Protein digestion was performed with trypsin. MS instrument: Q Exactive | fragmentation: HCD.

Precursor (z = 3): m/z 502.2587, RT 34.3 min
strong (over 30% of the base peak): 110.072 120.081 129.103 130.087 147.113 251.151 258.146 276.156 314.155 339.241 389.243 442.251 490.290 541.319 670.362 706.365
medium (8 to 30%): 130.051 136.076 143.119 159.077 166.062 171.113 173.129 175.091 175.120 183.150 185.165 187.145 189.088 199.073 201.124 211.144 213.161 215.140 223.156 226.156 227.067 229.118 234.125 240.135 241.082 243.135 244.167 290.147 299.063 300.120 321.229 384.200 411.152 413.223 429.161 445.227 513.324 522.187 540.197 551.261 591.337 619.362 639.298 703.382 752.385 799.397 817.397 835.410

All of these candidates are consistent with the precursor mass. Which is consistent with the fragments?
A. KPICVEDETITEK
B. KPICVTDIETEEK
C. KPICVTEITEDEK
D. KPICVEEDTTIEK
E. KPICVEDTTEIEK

KPICVEEDTTIEK, option D.

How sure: 0.99
Peaks accounted for:
y1-H2O 129.103
y1-NH3 130.087
y1 147.113
internal PI-CO 183.150
internal TI-CO 187.145
internal VE-CO 201.124
internal PI 211.144
internal TI 215.140
b2 226.156
internal VE 229.118
internal IE 243.135
y2-H2O 258.146
y2 276.156
internal PIC 314.155
b3-H2O 321.229
b3 339.241
y3 389.243
internal PICV 413.223
b4 442.251
y4 490.290
a5 513.324
b5 541.319
y5 591.337
b6 670.362
y6 706.365
y7-H2O 817.397
y7 835.410